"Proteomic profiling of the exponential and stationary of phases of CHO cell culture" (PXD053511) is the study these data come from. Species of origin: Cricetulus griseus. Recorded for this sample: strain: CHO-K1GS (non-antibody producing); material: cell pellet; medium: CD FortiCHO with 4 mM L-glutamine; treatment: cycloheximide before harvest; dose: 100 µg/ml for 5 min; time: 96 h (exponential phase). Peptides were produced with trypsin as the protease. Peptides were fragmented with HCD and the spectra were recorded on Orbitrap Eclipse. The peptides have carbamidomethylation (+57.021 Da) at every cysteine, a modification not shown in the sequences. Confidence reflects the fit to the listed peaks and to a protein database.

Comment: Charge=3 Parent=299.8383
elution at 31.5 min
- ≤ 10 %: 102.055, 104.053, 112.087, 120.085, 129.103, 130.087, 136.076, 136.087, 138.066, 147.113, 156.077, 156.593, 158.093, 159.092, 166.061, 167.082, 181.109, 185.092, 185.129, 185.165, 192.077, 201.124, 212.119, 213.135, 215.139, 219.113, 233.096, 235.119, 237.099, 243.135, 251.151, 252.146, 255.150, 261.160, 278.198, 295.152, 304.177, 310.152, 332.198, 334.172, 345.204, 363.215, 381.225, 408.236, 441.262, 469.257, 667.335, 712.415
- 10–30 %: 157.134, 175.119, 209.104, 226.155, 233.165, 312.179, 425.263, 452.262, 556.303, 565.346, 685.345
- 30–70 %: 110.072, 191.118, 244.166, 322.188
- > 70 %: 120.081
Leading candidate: VIEMLHR [near certain, 99%]
Formula: C39H68N12O10S | Mass error: +3.2 ppm | Intensity explained: 22% | Cleavages seen: 5 of 6 | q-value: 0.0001 | Observed mass: 896.493 Da | Stretches of unproven order: V1-I2
Peak labels: 175.12 (y1), 312.18 (y2), 156.59 (y2²⁺), 425.26 (y3), 213.14 (y3²⁺), 556.30 (y4), 685.35 (y5), 158.09 (y1-NH3), 295.15 (y2-NH3), 408.24 (y3-NH3), 667.34 (y5-H2O), 334.17 (y5-H2O²⁺), 185.17 (a2), 102.06 (Imm-E), 104.05 (Imm-M), 110.07 (Imm-H), 112.09 (Imm-R-NH3)
Probable co-eluting peptide: LAFIAHPK (3+), giving 147.11 (y1), 185.13 (b2), 244.17 (y2), 332.20 (b3), 381.23 (y3), 452.26 (y4), 565.35 (y5), 712.42 (y6)